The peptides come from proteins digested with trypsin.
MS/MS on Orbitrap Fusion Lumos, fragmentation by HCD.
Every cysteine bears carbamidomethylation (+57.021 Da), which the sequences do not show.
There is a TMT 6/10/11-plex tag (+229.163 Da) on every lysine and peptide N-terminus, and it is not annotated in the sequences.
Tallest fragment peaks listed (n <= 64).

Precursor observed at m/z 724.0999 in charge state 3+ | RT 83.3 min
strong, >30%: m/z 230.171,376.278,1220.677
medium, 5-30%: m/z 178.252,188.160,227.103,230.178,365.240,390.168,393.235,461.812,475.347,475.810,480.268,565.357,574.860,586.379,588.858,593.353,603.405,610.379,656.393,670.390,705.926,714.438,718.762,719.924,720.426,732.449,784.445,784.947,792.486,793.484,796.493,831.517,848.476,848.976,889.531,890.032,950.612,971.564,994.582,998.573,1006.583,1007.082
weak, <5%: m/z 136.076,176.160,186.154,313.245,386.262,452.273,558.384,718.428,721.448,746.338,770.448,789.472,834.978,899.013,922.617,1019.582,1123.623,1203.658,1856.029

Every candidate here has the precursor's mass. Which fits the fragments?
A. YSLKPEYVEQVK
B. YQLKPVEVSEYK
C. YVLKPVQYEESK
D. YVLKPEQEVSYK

A, i.e. YSLKPEYVEQVK. The matched b and y ions number 20 for A, 3 for B, 3 for C and 3 for D.

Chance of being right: 99%
What each peak is: imm(Y) 136.076 | internal PE 227.103 | cleaved tag 230.171 | a1 365.240 | y1 376.278 | internal PEY 390.168 | b1 393.235 | a2 452.273 | y2 475.347 | b4(2+) 475.810 | b2 480.268 | internal SLK 558.384 | a3 565.357 | y3-NH3 586.379 | b6(2+) 588.858 | b3 593.353 | y3 603.405 | b7(2+) 670.390 | y4-H2O 714.438 | precursor-NH3(3+) 718.428 | precursor-NH3(3+) M+1 718.762 | b8(2+) 719.924 | b8(2+) M+1 720.426 | y4 732.449 | internal PEYVEQ 746.338 | b9(2+) 784.445 | b9(2+) M+1 784.947 | y9(2+) 789.472 | y5 831.517 | b10(2+) 848.476 | b10(2+) M+1 848.976 | y11(2+) 889.531 | y11(2+) M+1 890.032 | a4 922.617 | b4 950.612 | y6 994.582 | y7 1123.623 | y8-NH3 1203.658 | y8 1220.677